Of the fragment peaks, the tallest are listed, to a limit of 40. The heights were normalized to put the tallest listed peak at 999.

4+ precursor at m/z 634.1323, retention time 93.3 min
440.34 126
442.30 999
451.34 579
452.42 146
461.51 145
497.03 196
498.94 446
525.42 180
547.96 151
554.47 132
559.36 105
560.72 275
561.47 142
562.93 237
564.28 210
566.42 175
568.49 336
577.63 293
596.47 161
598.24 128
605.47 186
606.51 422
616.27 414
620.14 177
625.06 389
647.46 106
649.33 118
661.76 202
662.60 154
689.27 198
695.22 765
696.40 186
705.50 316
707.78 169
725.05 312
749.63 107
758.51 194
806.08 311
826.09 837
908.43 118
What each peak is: 451.34 [y1], 442.30 [y2^2+], 498.94 [y3^2+], 562.93 [y4^2+], 606.51 [y5^2+], 547.96 [b7^2+], 605.47 [b8^2+], 705.50 [b10^2+], 826.09 [b12^2+], 596.47 [b8-H2O^2+], 452.42 [y1 M+1]
Sequence: [+304.2071]-IGEEFLTDLSQLK[+304.2071]K[+304.2071]
P(correct): 0.90
Lower-ranked matches: n/a
Modifications: a TMTpro tag on the N-terminus, a TMTpro tag on K13 and a TMTpro tag on K14
Formula: C97[13C]21H196N20[15N]6O33
Calculated monoisotopic mass: 2532.4985 Da
Bonds covered: 7 of 13
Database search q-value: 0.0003
Protein: Glycogen phosphorylase, brain form (PYGB, P11216)
Order taken from the database: I1-T7

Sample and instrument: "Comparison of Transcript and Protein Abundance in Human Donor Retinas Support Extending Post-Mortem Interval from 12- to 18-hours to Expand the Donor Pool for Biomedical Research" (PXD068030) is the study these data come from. Taxonomy: Homo sapiens. The sample: material: retina (macular punch inferior to fovea); mixed in multiplex: post-mortem interval 12 h and 18 h, 7 donors; fraction: high pH fraction 32% acetonitrile. The protein sample was treated with trypsin for digestion. Run on Orbitrap Eclipse, fragmented with CID. Fragment m/z values are accurate only to about 0.5.